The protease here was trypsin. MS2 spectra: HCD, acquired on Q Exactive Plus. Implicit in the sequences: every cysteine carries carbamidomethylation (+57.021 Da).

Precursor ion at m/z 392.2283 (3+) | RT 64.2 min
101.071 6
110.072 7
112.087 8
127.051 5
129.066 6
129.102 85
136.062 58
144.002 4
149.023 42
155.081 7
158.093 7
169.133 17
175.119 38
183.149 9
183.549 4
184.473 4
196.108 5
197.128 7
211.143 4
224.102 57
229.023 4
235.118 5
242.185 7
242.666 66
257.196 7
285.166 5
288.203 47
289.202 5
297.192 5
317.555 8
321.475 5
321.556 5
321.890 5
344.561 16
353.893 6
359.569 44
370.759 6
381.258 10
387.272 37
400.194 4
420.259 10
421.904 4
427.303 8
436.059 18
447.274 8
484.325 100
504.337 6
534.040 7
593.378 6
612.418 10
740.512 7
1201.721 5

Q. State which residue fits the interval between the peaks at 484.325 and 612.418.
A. Gap of 128.093 observed, consistent with residue mass 128.095 for lysine (K).

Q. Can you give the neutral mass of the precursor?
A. That works out to 1173.663 Da: (m/z − 1.00728) × 3.

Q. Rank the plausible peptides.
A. S[+79.9663]GPIKKPVLR
Probability correct: 99%

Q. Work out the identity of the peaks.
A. {"immonium R-NH3": 112.087, "b2-H3PO4": 127.051, "internal-GP": 155.081, "y1-NH3": 158.093, "internal-PV-CO": 169.133, "y1": 175.119, "internal-PI-CO": 183.149, "internal-PV": 197.128, "internal-PI": 211.143, "b3-H3PO4": 224.102, "internal-IK": 242.185, "y4++": 242.666, "internal-KK": 257.196, "y2": 288.203, "b6-H3PO4++": 297.192, "y8+++": 317.555, "prec-H3PO4+++": 359.569, "y6++": 370.759, "y3": 387.272, "y7++": 427.303, "y4": 484.325, "y9++": 504.337, "b6-H3PO4": 593.378, "y5": 612.418, "y6": 740.512}